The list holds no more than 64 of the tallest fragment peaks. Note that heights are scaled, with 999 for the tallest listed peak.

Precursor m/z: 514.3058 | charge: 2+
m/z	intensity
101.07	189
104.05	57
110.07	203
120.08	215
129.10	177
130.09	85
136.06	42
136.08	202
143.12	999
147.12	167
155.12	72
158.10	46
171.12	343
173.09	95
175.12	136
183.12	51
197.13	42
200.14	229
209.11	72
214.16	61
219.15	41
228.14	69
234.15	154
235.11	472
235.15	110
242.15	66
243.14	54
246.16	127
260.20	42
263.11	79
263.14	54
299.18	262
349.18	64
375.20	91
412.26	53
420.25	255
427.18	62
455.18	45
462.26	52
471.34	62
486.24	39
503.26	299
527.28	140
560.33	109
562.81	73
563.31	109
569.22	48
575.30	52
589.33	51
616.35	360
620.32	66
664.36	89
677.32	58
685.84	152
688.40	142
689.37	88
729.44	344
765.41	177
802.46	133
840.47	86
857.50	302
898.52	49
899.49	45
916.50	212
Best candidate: AVQLIQEAR (confidence 99%)
Modifications: none
Chemical formula: C44H78N14O14
Mass error: +14.4 ppm
Matched intensity: 49%
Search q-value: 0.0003
Source protein: DNA primase (dnaG, A0A2X0PY11)
Species: Brochothrix thermosphacta
Precursor neutral mass: 1026.597 Da
Interpreted peaks:
101.07	189	immonium Q
104.05	57	unassigned
110.07	203	unassigned
120.08	215	unassigned
129.10	177	unassigned
130.09	85	unassigned
136.06	42	unassigned
136.08	202	unassigned
143.12	999	a2
147.12	167	unassigned
155.12	72	unassigned
158.10	46	y1-NH3
171.12	343	b2
173.09	95	unassigned
175.12	136	y1
183.12	51	unassigned
197.13	42	unassigned
200.14	229	internal VQ-CO
209.11	72	unassigned
214.16	61	internal QL-CO
219.15	41	unassigned
228.14	69	internal VQ
234.15	154	unassigned
235.11	472	unassigned
235.15	110	unassigned
242.15	66	internal QL
243.14	54	unassigned
246.16	127	y2
260.20	42	unassigned
263.11	79	unassigned
263.14	54	unassigned
299.18	262	b3
349.18	64	unassigned
375.20	91	y3
412.26	53	b4
420.25	255	y7-H2O(2+)
427.18	62	unassigned
455.18	45	unassigned
462.26	52	unassigned
471.34	62	unassigned
486.24	39	y4-NH3
503.26	299	y4
527.28	140	unassigned
560.33	109	unassigned
562.81	73	unassigned
563.31	109	unassigned
569.22	48	unassigned
575.30	52	unassigned
589.33	51	unassigned
616.35	360	y5
620.32	66	unassigned
664.36	89	unassigned
677.32	58	unassigned
685.84	152	unassigned
688.40	142	unassigned
689.37	88	unassigned
729.44	344	y6
765.41	177	unassigned
802.46	133	unassigned
840.47	86	y7-NH3
857.50	302	y7
898.52	49	unassigned
899.49	45	unassigned
916.50	212	unassigned
Further peaks fit a co-eluting peptide: AVMDAHNLETNGIR (3+), giving y5 560.33, y6 689.37, y7 802.46, y8 916.50

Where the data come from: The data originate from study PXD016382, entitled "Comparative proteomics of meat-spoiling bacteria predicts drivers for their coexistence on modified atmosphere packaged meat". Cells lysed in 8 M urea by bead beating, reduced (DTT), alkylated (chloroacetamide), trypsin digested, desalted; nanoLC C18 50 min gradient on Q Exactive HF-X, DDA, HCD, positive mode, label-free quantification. Recorded for this sample: material: bacterial cells; medium: meat simulation medium; time: exponential growth phase. The protease here was trypsin. For these measurements the instrument was Q Exactive HF-X and fragmentation was done by HCD.